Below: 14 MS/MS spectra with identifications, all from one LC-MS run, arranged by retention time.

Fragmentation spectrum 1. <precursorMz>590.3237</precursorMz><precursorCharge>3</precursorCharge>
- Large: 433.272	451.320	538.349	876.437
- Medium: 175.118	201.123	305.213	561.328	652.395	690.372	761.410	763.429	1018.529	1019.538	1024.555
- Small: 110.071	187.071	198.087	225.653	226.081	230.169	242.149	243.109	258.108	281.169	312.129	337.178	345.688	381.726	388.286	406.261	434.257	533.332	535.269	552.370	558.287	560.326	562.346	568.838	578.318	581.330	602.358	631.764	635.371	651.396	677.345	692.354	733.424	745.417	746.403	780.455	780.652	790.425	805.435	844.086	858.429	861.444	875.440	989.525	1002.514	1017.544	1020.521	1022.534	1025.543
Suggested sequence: (+304.21)-QQEADIQNSK(+304.21)
P(correct): 0.99
Error: -6.7 ppm
Intensity explained: 55%
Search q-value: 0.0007
Protein match: Golgin subfamily B member 1 (GOLGB1, Q14789)
Peak labels:
187.071	internal AD
242.149	internal IQ
243.109	internal QN
258.108	internal QE
305.213	tag ion
381.726	y4-H2O 2+
433.272	b1
451.320	y1
533.332	a2
538.349	y2
561.328	b2
635.371	y3-NH3
652.395	y3
690.372	b3
761.410	b4
763.429	y4-NH3
780.455	y4
858.429	b5-H2O
876.437	b5
989.525	b6

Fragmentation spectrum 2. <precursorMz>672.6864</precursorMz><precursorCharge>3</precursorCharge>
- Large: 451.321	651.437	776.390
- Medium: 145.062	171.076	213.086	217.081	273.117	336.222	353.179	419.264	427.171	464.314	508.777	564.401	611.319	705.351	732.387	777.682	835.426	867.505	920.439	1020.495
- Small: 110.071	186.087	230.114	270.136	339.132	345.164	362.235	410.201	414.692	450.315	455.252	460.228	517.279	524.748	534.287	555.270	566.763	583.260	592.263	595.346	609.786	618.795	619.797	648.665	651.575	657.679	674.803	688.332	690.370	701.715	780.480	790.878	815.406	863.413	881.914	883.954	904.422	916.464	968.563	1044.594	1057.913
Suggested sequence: (+304.21)-NDNGASGQTSESIK(+304.21)
P(correct): 0.99
Error: -2.1 ppm
Intensity explained: 50%
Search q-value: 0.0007
Protein match: SAFB-like transcription modulator (SLTM, Q9NWH9)
Peak labels:
145.062	internal SG
186.087	internal GQ
217.081	internal SE
230.114	internal QT
273.117	internal SGQ
419.264	b1
451.321	y1
534.287	b2
564.401	y2
651.437	y3
688.332	b4-NH3
705.351	b4
776.390	b5
780.480	y4
790.878	y13-NH3 2+
835.426	a6
863.413	b6
867.505	y5
920.439	b7
968.563	y6

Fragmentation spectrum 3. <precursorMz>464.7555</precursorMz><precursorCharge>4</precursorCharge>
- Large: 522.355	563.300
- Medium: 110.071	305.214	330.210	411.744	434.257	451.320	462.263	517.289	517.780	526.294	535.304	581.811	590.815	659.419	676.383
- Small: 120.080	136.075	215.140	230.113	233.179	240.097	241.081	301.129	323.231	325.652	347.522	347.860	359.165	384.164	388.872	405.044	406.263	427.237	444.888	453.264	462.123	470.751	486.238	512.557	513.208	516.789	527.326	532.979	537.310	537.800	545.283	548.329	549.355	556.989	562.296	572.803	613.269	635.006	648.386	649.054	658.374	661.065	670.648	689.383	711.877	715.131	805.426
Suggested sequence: (+304.21)-EELEQTYHAK(+304.21)
P(correct): 0.99
Error: -2.4 ppm
Intensity explained: 72%
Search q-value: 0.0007
Protein match: Lamin-B1 (LMNB1, P20700)
Peak labels:
110.071	Imm-H
136.075	Imm-Y
230.113	internal QT
301.129	internal YH
305.214	tag ion
330.210	y3 2+
406.263	a1
411.744	y4 2+
434.257	b1
451.320	y1
453.264	y5-H2O 2+
462.263	y5 2+
517.289	y6-H2O 2+
517.780	y6-NH3 2+
522.355	y2
526.294	y6 2+
535.304	a2
545.283	b2-H2O
563.300	b2
581.811	y7-H2O 2+
590.815	y7 2+
648.386	a3
658.374	b3-H2O
659.419	y3
676.383	b3
711.877	y9 2+
805.426	b4

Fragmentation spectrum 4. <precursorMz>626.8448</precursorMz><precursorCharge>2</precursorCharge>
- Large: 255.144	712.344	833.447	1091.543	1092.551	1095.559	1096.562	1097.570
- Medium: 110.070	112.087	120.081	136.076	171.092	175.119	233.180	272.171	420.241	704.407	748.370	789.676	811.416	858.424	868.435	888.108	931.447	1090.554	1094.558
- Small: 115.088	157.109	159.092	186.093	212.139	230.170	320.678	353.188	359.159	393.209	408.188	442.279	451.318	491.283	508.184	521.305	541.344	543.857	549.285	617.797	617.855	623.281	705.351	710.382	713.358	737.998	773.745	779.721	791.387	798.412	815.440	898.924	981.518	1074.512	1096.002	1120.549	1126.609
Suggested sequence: (+304.21)-DEYVGLPR
P(correct): 0.99
Error: -2.7 ppm
Intensity explained: 34%
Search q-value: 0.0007
Peak labels:
112.087	Imm-R-NH3
136.076	Imm-Y
157.109	y1-H2O
175.119	y1
255.144	y2-NH3
272.171	y2
420.241	b1
442.279	y4
541.344	y5
549.285	b2
704.407	y6
712.344	b3
811.416	b4
815.440	y7-H2O
833.447	y7
868.435	b5
981.518	b6

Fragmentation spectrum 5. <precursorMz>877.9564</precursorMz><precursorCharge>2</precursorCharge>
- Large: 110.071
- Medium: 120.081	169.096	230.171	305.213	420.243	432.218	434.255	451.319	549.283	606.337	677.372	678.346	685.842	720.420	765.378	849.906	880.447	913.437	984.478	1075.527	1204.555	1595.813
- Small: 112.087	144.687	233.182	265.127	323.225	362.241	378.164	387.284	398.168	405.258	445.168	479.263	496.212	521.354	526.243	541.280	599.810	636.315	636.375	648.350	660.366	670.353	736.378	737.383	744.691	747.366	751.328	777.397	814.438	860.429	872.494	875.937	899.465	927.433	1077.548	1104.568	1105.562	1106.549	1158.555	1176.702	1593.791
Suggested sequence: (+304.21)-DTDQYFETK(+304.21)
P(correct): 0.90
Error: -2.1 ppm
Intensity explained: 11%
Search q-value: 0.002
Protein match: Very large A-kinase anchor protein (CRYBG3, Q68DQ2)
Peak labels:
120.081	Imm-F
305.213	tag ion
420.243	b1
451.319	y1
636.315	b3
927.433	b5

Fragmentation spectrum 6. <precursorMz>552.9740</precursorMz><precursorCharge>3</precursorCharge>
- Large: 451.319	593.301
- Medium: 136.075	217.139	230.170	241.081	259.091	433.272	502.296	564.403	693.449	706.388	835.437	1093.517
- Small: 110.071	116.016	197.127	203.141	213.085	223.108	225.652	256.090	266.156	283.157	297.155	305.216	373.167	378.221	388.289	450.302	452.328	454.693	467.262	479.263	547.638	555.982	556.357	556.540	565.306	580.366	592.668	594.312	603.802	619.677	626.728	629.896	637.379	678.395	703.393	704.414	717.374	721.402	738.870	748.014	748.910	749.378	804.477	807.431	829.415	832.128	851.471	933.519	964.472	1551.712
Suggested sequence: (+304.21)-QC(+57.02)LEEELK(+304.21)
P(correct): 0.99
Error: -2.9 ppm
Intensity explained: 59%
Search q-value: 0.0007
Peak labels:
241.081	internal EE-H2O
259.091	internal EE
305.216	tag ion
433.272	b1
451.319	y1
467.262	y5-H2O 2+
564.403	y2
565.306	a2
593.301	b2
678.395	a3
693.449	y3
706.388	b3
804.477	y4-H2O
807.431	a4
835.437	b4
933.519	y5-H2O
964.472	b5
1093.517	b6

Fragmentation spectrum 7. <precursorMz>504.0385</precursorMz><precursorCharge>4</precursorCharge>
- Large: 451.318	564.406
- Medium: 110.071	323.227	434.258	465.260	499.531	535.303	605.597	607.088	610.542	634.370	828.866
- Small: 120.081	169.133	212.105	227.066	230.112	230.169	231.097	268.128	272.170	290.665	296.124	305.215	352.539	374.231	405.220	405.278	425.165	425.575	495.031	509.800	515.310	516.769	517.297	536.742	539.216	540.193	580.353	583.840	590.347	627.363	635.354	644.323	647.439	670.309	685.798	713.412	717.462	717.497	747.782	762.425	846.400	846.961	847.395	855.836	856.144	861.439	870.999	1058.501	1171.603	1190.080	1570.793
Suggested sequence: (+304.21)-ETVQTTEDQILK(+304.21)
P(correct): 0.99
Error: -1.9 ppm
Intensity explained: 36%
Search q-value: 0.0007
Protein match: Vinculin (VCL, P18206)
Peak labels:
305.215	tag ion
434.258	b1
451.318	y1
499.531	p-H2O 4+
517.297	b2-H2O
535.303	b2
564.406	y2
634.370	b3
762.425	b4

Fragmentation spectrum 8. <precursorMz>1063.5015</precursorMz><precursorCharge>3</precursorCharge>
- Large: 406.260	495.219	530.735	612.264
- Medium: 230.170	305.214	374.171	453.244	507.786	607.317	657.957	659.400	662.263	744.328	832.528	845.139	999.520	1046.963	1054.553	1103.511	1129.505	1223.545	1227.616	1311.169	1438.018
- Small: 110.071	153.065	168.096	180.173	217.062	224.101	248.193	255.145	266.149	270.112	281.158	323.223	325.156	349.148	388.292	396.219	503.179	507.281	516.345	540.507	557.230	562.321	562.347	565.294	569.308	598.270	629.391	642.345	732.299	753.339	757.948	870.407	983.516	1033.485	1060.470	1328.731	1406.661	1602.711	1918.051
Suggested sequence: (+304.21)-EEC(+57.02)EHAYPGQITQNMLC(+57.02)AGDEK(+304.21)
P(correct): 0.90
Error: -1.3 ppm
Intensity explained: 43%
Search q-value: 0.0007
Protein match: Kallikrein-6 (KLK6, Q92876)
Peak labels:
110.071	Imm-H
305.214	tag ion
406.260	a1
495.219	b5 2+
530.735	b6 2+
562.347	y2-H2O
612.264	b7 2+
744.328	b10-H2O 2+
753.339	b10 2+
1046.963	b15 2+
1060.470	b6
1103.511	b16 2+
1223.545	b7
1227.616	y8

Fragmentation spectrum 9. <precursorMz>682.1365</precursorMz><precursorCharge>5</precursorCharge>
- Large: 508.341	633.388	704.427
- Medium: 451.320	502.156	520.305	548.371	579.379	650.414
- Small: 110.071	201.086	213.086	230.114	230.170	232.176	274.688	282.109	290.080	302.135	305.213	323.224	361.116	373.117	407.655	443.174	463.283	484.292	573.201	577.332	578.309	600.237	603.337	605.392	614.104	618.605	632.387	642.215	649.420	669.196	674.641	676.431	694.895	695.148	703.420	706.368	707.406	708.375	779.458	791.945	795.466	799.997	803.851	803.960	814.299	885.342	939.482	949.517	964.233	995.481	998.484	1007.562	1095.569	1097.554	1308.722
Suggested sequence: (+304.21)-SAGLAPDC(+57.02)EASATAETTVSSVGTC(+57.02)EAAGK(+304.21)
P(correct): 0.90
Error: -1.9 ppm
Intensity explained: 62%
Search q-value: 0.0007
Protein match: Adenosine 5'-monophosphoramidase HINT3 (HINT3, Q9NQE9)
Peak labels:
201.086	internal EA
213.086	internal PD
230.114	internal ASA
290.080	internal C(+57.02)E
302.135	internal TAE
305.213	tag ion
361.116	internal C(+57.02)EA
373.117	internal PDC(+57.02)
451.320	y1
463.283	b2
502.156	internal PDC(+57.02)E
508.341	y2
520.305	b3
573.201	internal PDC(+57.02)EA
579.379	y3
605.392	a4
633.388	b4
650.414	y4
676.431	a5
704.427	b5
779.458	y5
939.482	y6
1097.554	y8

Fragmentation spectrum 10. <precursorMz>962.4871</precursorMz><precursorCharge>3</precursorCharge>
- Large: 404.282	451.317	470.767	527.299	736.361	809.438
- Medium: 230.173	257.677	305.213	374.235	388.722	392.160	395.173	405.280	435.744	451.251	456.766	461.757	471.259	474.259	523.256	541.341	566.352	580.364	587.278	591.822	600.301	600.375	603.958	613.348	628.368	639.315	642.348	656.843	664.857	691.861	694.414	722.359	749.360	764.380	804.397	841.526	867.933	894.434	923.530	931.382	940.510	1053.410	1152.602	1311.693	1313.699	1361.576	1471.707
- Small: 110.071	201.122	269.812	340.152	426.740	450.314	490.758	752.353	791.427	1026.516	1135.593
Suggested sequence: (+304.21)-VHSPSGALEEC(+57.02)YVTEIDQDK(+304.21)
P(correct): 0.99
Error: -0.5 ppm
Intensity explained: 48%
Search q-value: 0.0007
Protein match: Filamin-A (FLNA, P21333)
Peak labels:
110.071	Imm-H
201.122	internal VT
305.213	tag ion
404.282	b1
451.317	y1
461.757	y5 2+
470.767	b7 2+
527.299	b8 2+
541.341	b2
566.352	y2
591.822	b9 2+
600.375	a3
628.368	b3
694.414	y3
736.361	b11 2+
791.427	y4-H2O
809.438	y4
940.510	b7
1135.593	y7-NH3
1152.602	y7
1311.693	b10
1471.707	b11

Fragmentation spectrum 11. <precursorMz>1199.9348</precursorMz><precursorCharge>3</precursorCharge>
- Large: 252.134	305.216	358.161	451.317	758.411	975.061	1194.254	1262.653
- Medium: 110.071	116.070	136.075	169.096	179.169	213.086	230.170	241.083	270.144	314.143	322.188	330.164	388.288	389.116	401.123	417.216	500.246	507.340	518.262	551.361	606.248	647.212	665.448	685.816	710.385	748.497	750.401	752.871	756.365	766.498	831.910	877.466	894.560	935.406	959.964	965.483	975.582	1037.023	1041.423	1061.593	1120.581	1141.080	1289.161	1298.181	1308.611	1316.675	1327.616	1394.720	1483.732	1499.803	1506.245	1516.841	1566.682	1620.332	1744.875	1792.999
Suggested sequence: (+42.01)-TDVPATFTQAEC(+57.02)NGDK(+304.21)PPENGQQTITK(+304.21)
P(correct): 0.90
Error: -2.4 ppm
Intensity explained: 49%
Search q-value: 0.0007
Protein match: Ermin (ERMN, Q8TAM6)
Peak labels:
116.070	a1
241.083	b2-H2O
252.134	internal PAT-H2O
270.144	internal PAT
305.216	tag ion
314.143	internal GQQ
330.164	a3
358.161	b3
417.216	internal PATF
451.317	y1
518.262	internal PATFT
665.448	y3
710.385	y10 2+
748.497	y4-H2O
750.401	y11-NH3 2+
756.365	b7-H2O
766.498	y4
894.560	y5
975.061	y12 2+
1194.254	p-NH3 3+
1262.653	y17 2+
1289.161	y18-H2O 2+
1298.181	y18 2+
1499.803	y11-NH3
1516.841	y11

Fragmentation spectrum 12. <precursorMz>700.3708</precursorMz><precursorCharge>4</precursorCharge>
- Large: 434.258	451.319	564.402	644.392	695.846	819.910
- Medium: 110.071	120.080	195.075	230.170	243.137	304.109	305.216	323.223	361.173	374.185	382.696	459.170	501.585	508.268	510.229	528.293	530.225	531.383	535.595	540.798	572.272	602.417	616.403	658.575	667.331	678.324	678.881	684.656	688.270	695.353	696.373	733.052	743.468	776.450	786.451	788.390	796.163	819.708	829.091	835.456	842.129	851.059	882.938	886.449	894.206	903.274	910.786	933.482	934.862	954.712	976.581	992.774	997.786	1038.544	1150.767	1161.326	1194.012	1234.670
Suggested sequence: (+304.21)-EPIVDNTNYGADEEAAGALLK(+304.21)
P(correct): 0.90
Error: -3.2 ppm
Intensity explained: 21%
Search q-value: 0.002
Protein match: Spectrin alpha chain, erythrocytic 1 (SPTA1, P02549)
Peak labels:
305.216	tag ion
434.258	b1
451.319	y1
564.402	y2
616.403	a3
644.392	b3
743.468	b4

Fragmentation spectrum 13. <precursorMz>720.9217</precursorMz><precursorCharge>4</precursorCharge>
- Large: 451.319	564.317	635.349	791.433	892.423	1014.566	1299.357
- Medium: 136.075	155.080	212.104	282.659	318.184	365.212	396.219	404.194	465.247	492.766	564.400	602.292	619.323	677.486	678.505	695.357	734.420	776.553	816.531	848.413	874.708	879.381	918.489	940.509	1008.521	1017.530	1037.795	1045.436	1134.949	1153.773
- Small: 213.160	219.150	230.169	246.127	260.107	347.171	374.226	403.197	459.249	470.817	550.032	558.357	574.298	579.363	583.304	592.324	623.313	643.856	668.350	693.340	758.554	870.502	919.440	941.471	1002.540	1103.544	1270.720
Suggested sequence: (+304.21)-C(+57.02)VAVGPGGYAVVVC(+57.02)IGQIVLLK(+304.21)
P(correct): 0.90
Error: -1.7 ppm
Intensity explained: 33%
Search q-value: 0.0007
Protein match: WD repeat-containing protein 1 (WDR1, O75083)
Peak labels:
136.075	Imm-Y
212.104	internal GPG
451.319	y1
465.247	b1
564.317	b2
564.400	y2
635.349	b3
677.486	y3
734.420	b4
776.553	y4
791.433	b5
1002.540	b8

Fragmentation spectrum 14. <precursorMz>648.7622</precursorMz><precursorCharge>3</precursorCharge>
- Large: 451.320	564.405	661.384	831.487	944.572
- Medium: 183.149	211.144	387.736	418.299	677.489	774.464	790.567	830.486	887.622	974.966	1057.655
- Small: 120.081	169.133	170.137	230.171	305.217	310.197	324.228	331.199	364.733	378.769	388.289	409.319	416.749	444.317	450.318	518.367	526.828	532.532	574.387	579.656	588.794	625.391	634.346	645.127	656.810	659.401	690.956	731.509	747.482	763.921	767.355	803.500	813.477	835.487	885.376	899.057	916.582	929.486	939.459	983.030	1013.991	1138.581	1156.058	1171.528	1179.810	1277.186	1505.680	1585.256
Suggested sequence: (+304.21)-LNELGLLPLLLK(+304.21)
P(correct): 0.99
Error: -1.7 ppm
Intensity explained: 64%
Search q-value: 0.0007
Protein match: Single-strand selective monofunctional uracil DNA glycosylase (SMUG1, Q53HV7)
Peak labels:
183.149	internal LP-CO
211.144	internal LP
305.217	tag ion
324.228	internal LLP
418.299	b1
444.317	y5 2+
451.320	y1
564.405	y2
661.384	b3
677.489	y3
774.464	b4
790.567	y4
813.477	b5-H2O
831.487	b5
887.622	y5
916.582	a6
944.572	b6
1057.655	b7

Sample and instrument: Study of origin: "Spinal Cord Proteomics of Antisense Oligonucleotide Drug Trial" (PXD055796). The sample was obtained from Homo sapiens. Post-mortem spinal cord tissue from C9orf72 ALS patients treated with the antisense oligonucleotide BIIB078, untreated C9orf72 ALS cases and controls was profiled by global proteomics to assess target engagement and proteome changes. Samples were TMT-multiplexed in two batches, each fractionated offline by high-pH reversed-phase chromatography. Sample conditions: run type: fraction series; material: spinal cord tissue; extract: high-pH reversed-phase peptide fraction; fraction: 54. Enzymatic digestion was performed using trypsin. The spectra come from Orbitrap Astral, and fragmentation was by HCD.